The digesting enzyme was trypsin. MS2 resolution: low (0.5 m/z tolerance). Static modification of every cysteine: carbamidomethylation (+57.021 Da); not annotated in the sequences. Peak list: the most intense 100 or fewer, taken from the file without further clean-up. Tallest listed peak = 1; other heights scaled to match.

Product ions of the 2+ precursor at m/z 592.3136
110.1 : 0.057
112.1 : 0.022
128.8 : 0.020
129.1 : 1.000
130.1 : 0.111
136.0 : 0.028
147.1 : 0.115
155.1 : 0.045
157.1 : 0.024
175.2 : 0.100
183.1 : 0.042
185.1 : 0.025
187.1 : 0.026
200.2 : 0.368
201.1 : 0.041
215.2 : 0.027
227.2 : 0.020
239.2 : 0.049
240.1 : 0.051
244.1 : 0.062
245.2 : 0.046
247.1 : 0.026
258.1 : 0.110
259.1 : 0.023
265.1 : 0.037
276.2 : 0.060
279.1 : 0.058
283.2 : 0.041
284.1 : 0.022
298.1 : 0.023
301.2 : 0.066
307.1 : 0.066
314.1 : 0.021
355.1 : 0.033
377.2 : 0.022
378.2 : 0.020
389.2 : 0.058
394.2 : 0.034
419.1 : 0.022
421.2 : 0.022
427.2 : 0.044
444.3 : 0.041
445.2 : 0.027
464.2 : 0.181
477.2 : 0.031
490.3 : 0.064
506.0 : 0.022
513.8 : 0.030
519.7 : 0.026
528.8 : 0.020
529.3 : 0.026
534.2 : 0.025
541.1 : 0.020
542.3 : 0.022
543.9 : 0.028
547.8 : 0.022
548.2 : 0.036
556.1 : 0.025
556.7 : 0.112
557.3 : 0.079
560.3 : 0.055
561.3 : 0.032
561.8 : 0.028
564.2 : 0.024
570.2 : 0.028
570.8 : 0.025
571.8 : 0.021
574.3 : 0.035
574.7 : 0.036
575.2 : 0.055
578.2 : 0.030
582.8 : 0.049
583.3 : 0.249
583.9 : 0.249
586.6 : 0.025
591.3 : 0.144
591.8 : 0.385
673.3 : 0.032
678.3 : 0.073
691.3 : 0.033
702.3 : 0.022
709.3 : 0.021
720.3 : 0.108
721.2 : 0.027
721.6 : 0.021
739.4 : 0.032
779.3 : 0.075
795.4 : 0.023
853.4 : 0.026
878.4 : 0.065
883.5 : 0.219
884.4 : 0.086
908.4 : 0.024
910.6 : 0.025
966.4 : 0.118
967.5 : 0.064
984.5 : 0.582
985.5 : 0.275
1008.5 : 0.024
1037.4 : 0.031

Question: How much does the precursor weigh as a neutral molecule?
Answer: The neutral mass is 1182.613 Da, from (m/z − 1.00728) × 2.

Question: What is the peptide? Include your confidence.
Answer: AKTYETTLEK - 99%

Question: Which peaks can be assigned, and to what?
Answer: y1-H2O 129.1, y8 984.5, b2 200.2, y8+i 985.5, p-H2O²⁺ 583.3, y7 883.5, b4 464.2, y8-H2O 966.4, y1 147.1, y9²⁺ 556.7, y2-H2O 258.1, y6 720.3, y7+i 884.4, b3 301.2, y4 490.3, y2 276.2, y3 389.2, b2-NH3 183.1, b3-H2O 283.2, y5-NH3 574.3, immonium Y 136.0, y6+i 721.2, b8 908.4, b7 795.4

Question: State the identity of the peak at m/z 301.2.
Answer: The peak at m/z 301.2 is the ion b3, which here means the first 3 residues (AKT), charge 1+.

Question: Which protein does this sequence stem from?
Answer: Albumin (ALB, P02768), residues 374 to 383.

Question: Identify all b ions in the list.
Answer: b2, b3, b4, b7 and b8.